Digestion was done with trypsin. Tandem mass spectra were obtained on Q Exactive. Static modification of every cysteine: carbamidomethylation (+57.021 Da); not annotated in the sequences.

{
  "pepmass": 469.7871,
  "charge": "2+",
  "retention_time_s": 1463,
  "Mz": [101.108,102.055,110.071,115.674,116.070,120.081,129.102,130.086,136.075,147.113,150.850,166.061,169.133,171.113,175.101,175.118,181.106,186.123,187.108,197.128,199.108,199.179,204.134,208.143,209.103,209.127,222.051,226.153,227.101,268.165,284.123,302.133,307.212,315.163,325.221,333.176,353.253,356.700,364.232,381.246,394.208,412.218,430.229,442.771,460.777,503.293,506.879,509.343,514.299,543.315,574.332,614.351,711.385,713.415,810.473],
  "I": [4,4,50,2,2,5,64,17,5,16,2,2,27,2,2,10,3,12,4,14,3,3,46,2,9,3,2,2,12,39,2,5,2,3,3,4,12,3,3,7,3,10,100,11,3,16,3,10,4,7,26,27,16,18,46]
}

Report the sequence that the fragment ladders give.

The precursor at m/z 469.7871, charge 2+, has a neutral mass of 937.560 Da.

y-ion ladder, read starting at the C-terminus, from H2O plus a proton (19.018):
y1 147.113: +128.095 = K
y2 204.134: +57.021 = G
y3 333.176: +129.042 = E
y4 430.229: +97.053 = P
y5 543.315: +113.086 = L/I
y6 614.351: +71.036 = A
y7 713.415: +99.064 = V
y8 810.473: +97.058 = P
Step from the last y ion to MH+: 128.09 = K

b-ion series, N-terminus onward, starting at 1.007 (a proton):
b2 226.153: +225.146 = tentatively K + P, order unknown
b3 325.221: +99.068 = V
b5 509.343: +184.122 = tentatively A + L/I, order unknown

The sequence assigned to this spectrum is KPVALPEGK, and its computed mass is 937.560 Da. The ladders do not distinguish L from I.

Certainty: 99%
Labelled peaks:
101.108 → a1
102.055 → Imm-E
129.102 → y1-H2O
130.086 → y1-NH3
147.113 → y1
169.133 → int PV-CO
171.113 → int VA
186.123 → y2-H2O
187.108 → y2-NH3
197.128 → int PV
199.108 → int PE-CO
204.134 → y2
208.143 → b2-H2O
209.127 → b2-NH3
226.153 → b2
227.101 → int PE
268.165 → int PVA
284.123 → int PEG
307.212 → b3-H2O
315.163 → y3-H2O
325.221 → b3
333.176 → y3
381.246 → int PVAL
412.218 → y4-H2O
430.229 → y4
460.777 → precursor-H2O 2+
509.343 → b5
543.315 → y5
614.351 → y6
713.415 → y7
810.473 → y8